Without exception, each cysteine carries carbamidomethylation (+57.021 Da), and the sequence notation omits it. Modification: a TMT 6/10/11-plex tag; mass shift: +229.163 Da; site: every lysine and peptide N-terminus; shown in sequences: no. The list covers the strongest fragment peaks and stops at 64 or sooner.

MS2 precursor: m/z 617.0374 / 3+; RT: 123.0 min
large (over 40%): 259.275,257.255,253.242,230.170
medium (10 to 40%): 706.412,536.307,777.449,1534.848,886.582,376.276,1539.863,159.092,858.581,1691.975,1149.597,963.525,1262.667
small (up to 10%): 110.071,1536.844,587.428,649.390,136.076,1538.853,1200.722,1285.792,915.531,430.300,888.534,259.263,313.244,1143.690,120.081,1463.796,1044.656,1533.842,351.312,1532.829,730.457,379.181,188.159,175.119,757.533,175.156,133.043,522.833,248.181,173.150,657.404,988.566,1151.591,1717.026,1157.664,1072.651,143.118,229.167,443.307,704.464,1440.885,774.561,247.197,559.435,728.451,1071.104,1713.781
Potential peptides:
* KLGEWAGLCK (near certain, 99%)
Mods: only the fixed ones; Calculated mass: 1848.0900 Da; Precursor error: +0.2 ppm; Source protein: 40S ribosomal protein S12 (MGAL_10B089886, A0A8B6D961); Species: Mytilus galloprovincialis; Precursor neutral mass: 1848.090 Da; Residues whose order the peaks leave open: none
Ions assigned:
133.04  C(cam) immonium
159.09  W immonium
230.17  whole tag
376.28  y1
536.31  y2
559.44  a1
587.43  b1
649.39  y3
657.40  b8++
706.41  y4
757.53  b3
777.45  y5
858.58  a4
886.58  b4
963.53  y6
1044.66  a5
1072.65  b5
1143.69  b6
1149.60  y8
1200.72  b7
1262.67  y9

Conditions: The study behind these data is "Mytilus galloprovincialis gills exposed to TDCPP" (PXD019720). The sample was obtained from Mytilus galloprovincialis. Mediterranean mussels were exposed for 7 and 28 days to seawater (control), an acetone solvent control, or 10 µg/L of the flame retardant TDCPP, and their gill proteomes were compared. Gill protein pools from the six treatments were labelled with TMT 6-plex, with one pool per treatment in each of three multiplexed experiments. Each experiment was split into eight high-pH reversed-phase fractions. The digesting enzyme was trypsin. Instrument | LTQ Orbitrap Elite.